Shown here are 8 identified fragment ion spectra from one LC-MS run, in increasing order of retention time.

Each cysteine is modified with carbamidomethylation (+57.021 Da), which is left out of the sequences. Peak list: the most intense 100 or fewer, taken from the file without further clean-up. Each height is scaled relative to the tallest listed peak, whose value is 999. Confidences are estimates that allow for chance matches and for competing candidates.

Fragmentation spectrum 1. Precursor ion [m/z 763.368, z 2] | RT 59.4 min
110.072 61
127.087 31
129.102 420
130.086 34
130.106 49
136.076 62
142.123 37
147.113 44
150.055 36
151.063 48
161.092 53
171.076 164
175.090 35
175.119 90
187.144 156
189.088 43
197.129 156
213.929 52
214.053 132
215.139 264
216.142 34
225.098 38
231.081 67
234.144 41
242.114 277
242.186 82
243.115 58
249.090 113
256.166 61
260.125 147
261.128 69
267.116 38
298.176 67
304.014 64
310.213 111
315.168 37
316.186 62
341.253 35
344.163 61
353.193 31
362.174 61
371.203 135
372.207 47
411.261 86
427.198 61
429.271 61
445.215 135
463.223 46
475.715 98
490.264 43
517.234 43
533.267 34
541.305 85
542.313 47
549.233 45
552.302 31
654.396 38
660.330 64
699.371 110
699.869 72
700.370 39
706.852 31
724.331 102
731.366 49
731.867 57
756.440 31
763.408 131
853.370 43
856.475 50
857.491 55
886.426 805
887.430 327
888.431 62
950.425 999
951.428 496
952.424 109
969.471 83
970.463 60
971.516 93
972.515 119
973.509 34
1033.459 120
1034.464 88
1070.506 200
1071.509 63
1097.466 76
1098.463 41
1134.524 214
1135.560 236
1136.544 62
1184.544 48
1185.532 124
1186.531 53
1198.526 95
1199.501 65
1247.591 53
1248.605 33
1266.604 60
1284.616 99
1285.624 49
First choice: ITITM(ox)PESM(ox)SVER [secure, 99%]
Mods: oxidation on M5 and oxidation on M9
Chemical formula: C62H108N16O24S2
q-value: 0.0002
Organism: Helicobacter cinaedi
Neutral mass: 1524.721 Da
Labelled peaks:
y1: 175.119
a2: 187.144
b2-H2O: 197.129
b2: 215.139
b2 isotope: 216.142
internal TIT-H2O: 298.176
b3-H2O: 310.213
internal TIT: 316.186
internal ITM(ox)-H2O: 344.163
internal ITM(ox): 362.174
b4-H2O: 411.261
b4: 429.271
internal TITM(ox): 463.223
y8++: 475.715
y4: 490.264
y9-CH4SO++: 517.234
y9++: 549.233
y6-CH4SO: 660.330
y6: 724.331
p-CH4SO++: 731.366
p-CH4SO++ isotope: 731.867
y7: 853.370
y8-CH4SO: 886.426
y8-CH4SO isotope: 887.430
y8-CH4SO 2nd isotope: 888.431
y8: 950.425
y8 isotope: 951.428
y8 2nd isotope: 952.424
y9-CH4SO: 1033.459
y9-CH4SO isotope: 1034.464
y9: 1097.466
y9 isotope: 1098.463
y11-CH4SO: 1247.591
y11-CH4SO isotope: 1248.605
Probable co-eluting peptide: TSAMYDTTLGIHSK/2 at m/z 762.87, with y1 147.113, b2 189.088, y2 234.144, b3 260.125, y3 371.203, y5 541.305, y6 654.396, y9 971.516

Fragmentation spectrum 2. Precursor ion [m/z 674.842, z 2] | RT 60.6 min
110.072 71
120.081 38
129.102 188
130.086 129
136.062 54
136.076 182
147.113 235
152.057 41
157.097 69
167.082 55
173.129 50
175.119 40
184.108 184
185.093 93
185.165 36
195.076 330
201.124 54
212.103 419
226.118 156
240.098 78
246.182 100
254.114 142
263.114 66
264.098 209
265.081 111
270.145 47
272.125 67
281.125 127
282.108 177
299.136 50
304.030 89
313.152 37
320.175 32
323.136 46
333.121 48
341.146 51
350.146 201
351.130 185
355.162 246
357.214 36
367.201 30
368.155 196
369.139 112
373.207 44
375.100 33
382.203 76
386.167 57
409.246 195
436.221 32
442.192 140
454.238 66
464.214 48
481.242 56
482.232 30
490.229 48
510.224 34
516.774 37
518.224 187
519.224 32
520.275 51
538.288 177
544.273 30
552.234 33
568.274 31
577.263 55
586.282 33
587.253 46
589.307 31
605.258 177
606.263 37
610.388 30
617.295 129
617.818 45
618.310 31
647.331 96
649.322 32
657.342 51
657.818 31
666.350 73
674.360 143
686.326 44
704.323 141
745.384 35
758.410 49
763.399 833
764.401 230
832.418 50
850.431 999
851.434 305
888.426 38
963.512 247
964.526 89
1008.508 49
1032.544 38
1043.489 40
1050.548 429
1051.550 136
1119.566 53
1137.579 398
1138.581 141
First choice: NPSSISPQEYVK [secure, 99%]
Mods: none
Chemical formula: C59H93N15O21
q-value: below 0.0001
Organism: Helicobacter cinaedi
Neutral mass: 1347.669 Da
Labelled peaks:
y1-H2O: 129.102
y1-NH3: 130.086
Y immonium: 136.076
y1: 147.113
internal PS-CO: 157.097
internal PS-H2O: 167.082
internal SI-CO: 173.129
a2: 184.108
internal PS: 185.093
b2-NH3: 195.076
internal SI: 201.124
b2: 212.103
internal PQ: 226.118
y2: 246.182
internal PSS-H2O: 254.114
internal PSS: 272.125
b3-H2O: 281.125
b3-NH3: 282.108
b3: 299.136
internal SPQ: 313.152
internal PQE: 355.162
b4-H2O: 368.155
b4-NH3: 369.139
y6++: 382.203
b4: 386.167
y3: 409.246
internal SPQE: 442.192
b5-H2O: 481.242
b5-NH3: 482.232
y9-H2O++: 516.774
internal PQEY: 518.224
internal PQEY isotope: 519.224
y4-H2O: 520.275
y4: 538.288
b6-H2O: 568.274
b6: 586.282
internal PQEYV: 617.295
y11++: 617.818
y5-NH3: 649.322
y5: 666.350
y6-H2O: 745.384
y6: 763.399
y6 isotope: 764.401
y7-H2O: 832.418
y7: 850.431
y7 isotope: 851.434
y8: 963.512
y9-H2O: 1032.544
y9: 1050.548
y9 isotope: 1051.550
y10-H2O: 1119.566
y10: 1137.579
y10 isotope: 1138.581

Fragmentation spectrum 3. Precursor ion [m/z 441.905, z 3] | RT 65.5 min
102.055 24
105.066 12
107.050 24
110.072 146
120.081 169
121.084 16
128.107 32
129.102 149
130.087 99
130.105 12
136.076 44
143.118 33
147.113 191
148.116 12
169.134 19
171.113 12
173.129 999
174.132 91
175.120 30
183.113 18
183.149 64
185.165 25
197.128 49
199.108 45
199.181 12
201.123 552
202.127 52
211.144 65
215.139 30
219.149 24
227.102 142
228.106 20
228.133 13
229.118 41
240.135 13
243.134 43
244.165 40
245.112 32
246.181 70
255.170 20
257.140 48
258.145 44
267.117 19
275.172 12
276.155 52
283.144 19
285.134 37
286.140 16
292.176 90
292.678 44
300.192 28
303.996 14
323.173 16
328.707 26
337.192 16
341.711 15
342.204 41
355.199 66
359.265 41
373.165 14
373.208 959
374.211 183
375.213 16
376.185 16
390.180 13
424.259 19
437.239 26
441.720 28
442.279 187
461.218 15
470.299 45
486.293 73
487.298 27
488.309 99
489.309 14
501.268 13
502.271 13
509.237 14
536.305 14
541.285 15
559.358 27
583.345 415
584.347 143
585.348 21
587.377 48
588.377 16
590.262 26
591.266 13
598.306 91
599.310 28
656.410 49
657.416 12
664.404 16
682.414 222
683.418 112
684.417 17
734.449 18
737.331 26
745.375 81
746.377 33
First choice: M(ox)NKAEFVELVK [probable, 90%]
Mods: oxidation on M1
Chemical formula: C59H98N14O18S
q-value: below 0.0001
Organism: Helicobacter cinaedi
Neutral mass: 1322.693 Da
Labelled peaks:
E immonium: 102.055
F immonium: 120.081
F immonium isotope: 121.084
y1-H2O: 129.102
y1-NH3: 130.087
y1-H2O isotope: 130.105
y1: 147.113
y1 isotope: 148.116
y2: 246.181
y3: 359.265
b3: 390.180
b4: 461.218
y4-H2O: 470.299
y4: 488.309
y4 isotope: 489.309
y5: 587.377
y5 isotope: 588.377
b5: 590.262
b5 isotope: 591.266
y6: 734.449
b6: 737.331
Probable co-eluting peptide: SIVPLPEK/2 at m/z 441.77, with b2 201.123, y2 276.155, b3 300.192, y3 373.208, y4 486.293, y5 583.345, y6 682.414

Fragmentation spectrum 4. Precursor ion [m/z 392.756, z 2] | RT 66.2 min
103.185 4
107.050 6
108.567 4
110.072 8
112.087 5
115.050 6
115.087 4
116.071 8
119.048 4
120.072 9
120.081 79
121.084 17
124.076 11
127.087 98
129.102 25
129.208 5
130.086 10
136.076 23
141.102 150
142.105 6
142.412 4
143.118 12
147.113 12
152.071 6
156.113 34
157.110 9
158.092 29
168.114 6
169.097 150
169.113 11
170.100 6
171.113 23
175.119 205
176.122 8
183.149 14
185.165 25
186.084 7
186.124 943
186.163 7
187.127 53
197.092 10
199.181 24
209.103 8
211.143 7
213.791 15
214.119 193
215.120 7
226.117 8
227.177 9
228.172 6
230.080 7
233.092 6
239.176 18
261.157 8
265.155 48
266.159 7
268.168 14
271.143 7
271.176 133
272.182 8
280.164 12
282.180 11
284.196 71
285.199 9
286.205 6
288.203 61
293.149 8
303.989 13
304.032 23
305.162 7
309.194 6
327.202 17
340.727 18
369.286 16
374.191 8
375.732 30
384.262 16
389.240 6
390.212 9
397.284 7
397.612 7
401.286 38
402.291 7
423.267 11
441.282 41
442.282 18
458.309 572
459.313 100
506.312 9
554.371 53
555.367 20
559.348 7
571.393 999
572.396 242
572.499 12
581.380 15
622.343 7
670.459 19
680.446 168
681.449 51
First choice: NVIGIIR [secure, 99%]
Mods: none
Chemical formula: C35H65N11O9
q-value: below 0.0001
Neutral mass: 783.497 Da
Labelled peaks:
R-NH3 immonium: 112.087
internal IG-CO: 143.118
y1-H2O: 157.110
y1-NH3: 158.092
internal IG: 171.113
y1: 175.119
y1 isotope: 176.122
a2: 186.124
a2 isotope: 187.127
b2-NH3: 197.092
internal II-CO: 199.181
b2: 214.119
b2 isotope: 215.120
internal II: 227.177
y2-NH3: 271.176
y2-NH3 isotope: 272.182
internal IGI: 284.196
internal IGI isotope: 285.199
y2: 288.203
b3-H2O: 309.194
b3: 327.202
y3-NH3: 384.262
internal IGII: 397.284
y3: 401.286
y3 isotope: 402.291
y4-NH3: 441.282
y4-NH3 isotope: 442.282
y4: 458.309
y4 isotope: 459.313
y5-NH3: 554.371
y5: 571.393
y5 isotope: 572.396
y6: 670.459

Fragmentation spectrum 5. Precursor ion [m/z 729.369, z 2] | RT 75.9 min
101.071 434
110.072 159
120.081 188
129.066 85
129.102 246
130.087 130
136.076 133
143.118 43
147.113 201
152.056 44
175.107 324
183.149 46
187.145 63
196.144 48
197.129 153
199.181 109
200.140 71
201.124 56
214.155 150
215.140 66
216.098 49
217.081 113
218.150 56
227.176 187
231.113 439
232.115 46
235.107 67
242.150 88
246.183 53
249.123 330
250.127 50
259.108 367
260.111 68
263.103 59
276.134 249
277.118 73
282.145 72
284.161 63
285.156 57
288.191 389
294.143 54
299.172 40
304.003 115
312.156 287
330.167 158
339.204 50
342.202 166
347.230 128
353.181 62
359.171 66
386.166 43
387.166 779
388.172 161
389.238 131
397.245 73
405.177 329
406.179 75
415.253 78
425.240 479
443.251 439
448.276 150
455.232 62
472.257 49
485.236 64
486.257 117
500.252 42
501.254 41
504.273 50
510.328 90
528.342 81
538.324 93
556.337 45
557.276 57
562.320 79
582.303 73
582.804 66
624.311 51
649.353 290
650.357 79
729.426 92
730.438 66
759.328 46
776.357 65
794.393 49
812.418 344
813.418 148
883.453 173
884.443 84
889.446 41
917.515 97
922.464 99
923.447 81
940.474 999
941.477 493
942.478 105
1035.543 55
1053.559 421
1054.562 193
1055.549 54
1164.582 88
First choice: EFQIGAYSNTTVK [secure, 99%]
Mods: none
Chemical formula: C65H100N16O22
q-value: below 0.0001
Organism: Helicobacter cinaedi
Neutral mass: 1456.723 Da
Labelled peaks:
Q immonium: 101.071
F immonium: 120.081
internal GA: 129.066
y1-H2O: 129.102
y1-NH3: 130.087
Y immonium: 136.076
y1: 147.113
internal TV: 201.124
internal QI-CO: 214.155
internal NT: 216.098
internal AY: 235.107
internal QI: 242.150
y2: 246.183
a2: 249.123
a2 isotope: 250.127
b2-H2O: 259.108
b2-H2O isotope: 260.111
internal FQ: 276.134
b2: 277.118
internal QIG: 299.172
y3: 347.230
b3-H2O: 387.166
b3-H2O isotope: 388.172
b3: 405.177
b3 isotope: 406.179
y4: 448.276
b4-H2O: 500.252
b5-H2O: 557.276
y5: 562.320
y11-H2O++: 582.303
y11-H2O++ isotope: 582.804
y6: 649.353
y6 isotope: 650.357
y7: 812.418
y7 isotope: 813.418
y8: 883.453
y9-H2O: 922.464
y9-NH3: 923.447
y9: 940.474
y9 isotope: 941.477
y9 2nd isotope: 942.478
y10-H2O: 1035.543
y10: 1053.559
y10 isotope: 1054.562
y11-NH3: 1164.582

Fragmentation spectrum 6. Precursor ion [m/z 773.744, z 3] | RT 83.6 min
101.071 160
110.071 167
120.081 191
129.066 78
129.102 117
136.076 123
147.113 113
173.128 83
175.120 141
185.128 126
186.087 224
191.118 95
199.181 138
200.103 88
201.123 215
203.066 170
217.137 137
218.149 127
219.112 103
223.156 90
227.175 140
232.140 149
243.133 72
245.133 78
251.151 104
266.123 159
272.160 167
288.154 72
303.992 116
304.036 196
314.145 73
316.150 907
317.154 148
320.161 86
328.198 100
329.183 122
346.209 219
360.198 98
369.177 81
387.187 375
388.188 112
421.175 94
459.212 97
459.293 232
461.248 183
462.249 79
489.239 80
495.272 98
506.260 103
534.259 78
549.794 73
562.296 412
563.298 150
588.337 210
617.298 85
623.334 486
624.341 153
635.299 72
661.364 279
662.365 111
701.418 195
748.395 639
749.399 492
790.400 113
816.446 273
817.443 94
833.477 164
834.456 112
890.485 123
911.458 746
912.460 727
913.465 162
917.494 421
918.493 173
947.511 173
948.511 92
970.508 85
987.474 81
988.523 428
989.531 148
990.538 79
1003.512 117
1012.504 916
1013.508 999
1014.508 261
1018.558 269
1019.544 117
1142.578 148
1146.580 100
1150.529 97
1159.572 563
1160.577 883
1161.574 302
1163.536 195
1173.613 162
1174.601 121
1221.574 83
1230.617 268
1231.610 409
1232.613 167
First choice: IMIHQPLGGAQGQATDIEIQAK [secure, 99%]
Mods: none
Chemical formula: C100H167N29O32S
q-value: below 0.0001
Organism: Helicobacter cinaedi
Neutral mass: 2318.210 Da
Labelled peaks:
Q immonium: 101.071
H immonium: 110.071
y1-H2O: 129.102
y1: 147.113
internal GGA: 186.087
y2-NH3: 201.123
a2: 217.137
y2: 218.149
b2: 245.133
internal QGQ: 314.145
y3-H2O: 328.198
y3-NH3: 329.183
y3: 346.209
internal TDIE: 459.212
y4: 459.293
b4: 495.272
y10-H2O++: 549.794
y5: 588.337
b5: 623.334
b5 isotope: 624.341
y6: 701.418
y7: 816.446
y7 isotope: 817.443
b7: 833.477
b8: 890.485
y8: 917.494
y8 isotope: 918.493
b9: 947.511
b9 isotope: 948.511
y9-H2O: 970.508
y9: 988.523
y9 isotope: 989.531
y9 2nd isotope: 990.538
b10: 1018.558
y11: 1173.613
Probable co-eluting peptide: SDIAFTYSVTTQGR/2 at m/z 773.38, with y1 175.120, b2 203.066, y2 232.140, b3 316.150, y3 360.198, b4 387.187, y4 461.248, b5 534.259, y5 562.296, y6 661.364, y7 748.395, y8 911.458, y9 1012.504, y10 1159.572, y11 1230.617

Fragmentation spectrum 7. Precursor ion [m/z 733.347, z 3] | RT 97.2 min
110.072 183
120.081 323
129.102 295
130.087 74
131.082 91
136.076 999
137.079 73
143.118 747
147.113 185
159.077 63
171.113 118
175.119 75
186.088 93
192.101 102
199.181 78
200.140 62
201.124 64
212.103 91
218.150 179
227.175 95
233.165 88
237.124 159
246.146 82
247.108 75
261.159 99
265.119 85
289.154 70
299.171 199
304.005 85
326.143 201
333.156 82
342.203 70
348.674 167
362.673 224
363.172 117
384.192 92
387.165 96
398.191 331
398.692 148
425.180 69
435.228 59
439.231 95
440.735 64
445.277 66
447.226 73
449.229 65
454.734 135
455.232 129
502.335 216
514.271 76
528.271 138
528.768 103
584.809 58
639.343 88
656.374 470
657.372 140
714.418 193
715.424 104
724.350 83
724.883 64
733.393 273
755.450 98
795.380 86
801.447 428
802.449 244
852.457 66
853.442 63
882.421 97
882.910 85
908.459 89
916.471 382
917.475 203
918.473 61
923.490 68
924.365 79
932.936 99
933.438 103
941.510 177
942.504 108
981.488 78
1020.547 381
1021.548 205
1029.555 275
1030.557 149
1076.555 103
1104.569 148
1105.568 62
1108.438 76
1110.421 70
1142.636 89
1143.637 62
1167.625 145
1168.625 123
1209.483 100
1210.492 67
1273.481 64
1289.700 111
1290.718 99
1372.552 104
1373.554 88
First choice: GIYTMEFDHYGEVPNNIAK [secure, 99%]
Mods: none
Chemical formula: C99H144N24O31S
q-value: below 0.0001
Organism: Helicobacter cinaedi
Neutral mass: 2197.019 Da
Labelled peaks:
H immonium: 110.072
F immonium: 120.081
y1-H2O: 129.102
y1-NH3: 130.087
Y immonium: 136.076
Y immonium isotope: 137.079
a2: 143.118
y1: 147.113
b2: 171.113
y2-H2O: 200.140
y2-NH3: 201.124
y2: 218.150
internal NIA: 299.171
b4: 435.228
internal PNNI: 439.231
y4: 445.277
y6-NH3: 639.343
y6: 656.374
y6 isotope: 657.372
y7: 755.450
y15++: 882.421
y9-H2O: 923.490
y16++: 932.936
y16++ isotope: 933.438
y9: 941.510
y10: 1104.569
y10 isotope: 1105.568
Probable co-eluting peptide: SAKGENHAIFLLDSPDIITR/3 at m/z 733.06, with b2 159.077, y1 175.119, y4 502.335, y6 714.418, b8 795.380, y7 801.447, b9 908.459, y8 916.471, y9 1029.555, y10 1142.636

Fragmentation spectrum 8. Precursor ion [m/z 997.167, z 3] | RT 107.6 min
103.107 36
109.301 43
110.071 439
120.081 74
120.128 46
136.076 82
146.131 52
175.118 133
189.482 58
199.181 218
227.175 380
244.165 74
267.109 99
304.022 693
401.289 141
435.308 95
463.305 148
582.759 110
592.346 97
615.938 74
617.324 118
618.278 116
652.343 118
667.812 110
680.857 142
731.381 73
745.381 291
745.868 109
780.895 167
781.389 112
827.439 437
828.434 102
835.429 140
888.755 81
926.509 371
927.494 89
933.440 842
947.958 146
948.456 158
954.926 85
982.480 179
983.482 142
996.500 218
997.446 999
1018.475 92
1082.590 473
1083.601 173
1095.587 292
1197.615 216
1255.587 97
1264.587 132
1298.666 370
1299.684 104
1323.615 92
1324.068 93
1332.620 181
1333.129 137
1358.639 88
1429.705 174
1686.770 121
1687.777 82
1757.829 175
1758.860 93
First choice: ILVHENEFIHAGEAMTDGVVSSHDILR [secure, 99%]
Mods: none
Chemical formula: C130H205N37O42S
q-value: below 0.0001
Organism: Helicobacter cinaedi
Neutral mass: 2988.479 Da
Labelled peaks:
H immonium: 110.071
F immonium: 120.081
y1: 175.118
a2: 199.181
b2: 227.175
internal HE: 267.109
y3: 401.289
a4: 435.308
b4: 463.305
b5: 592.346
b11++: 652.343
b12++: 680.857
b13++: 745.381
b14++: 780.895
y7: 827.439
b7: 835.429
y24+++: 888.755
y8: 926.509
y18++: 947.958
y18++ isotope: 948.456
b8: 982.480
b8 isotope: 983.482
y10: 1082.590
y10 isotope: 1083.601
b9: 1095.587
y11: 1197.615
y23-NH3++: 1255.587
y12: 1298.666
y24-H2O++: 1323.615
y24++: 1332.620
y24++ isotope: 1333.129
y13: 1429.705
y17: 1757.829

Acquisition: Sample origin: Helicobacter cinaedi CCUG 18818 = ATCC BAA-847. Proteome of Helicobacter cinaedi strain BAA-847 was profiled under standard culture conditions and after 24 h infection of M1-type macrophages derived from donor blood, to find proteins linked to pathogenicity and foam cell formation. Bacterial cells lysed in SDS/urea, reduced with DTT, alkylated with iodoacetamide, trypsin digested, StageTip desalted; nanoLC on 50 cm C18 column, Q Exactive HF-X DDA top-15 HCD; Mascot and X! Tandem search. Experimental condition: strain: ATCC BAA-847. Protease: trypsin.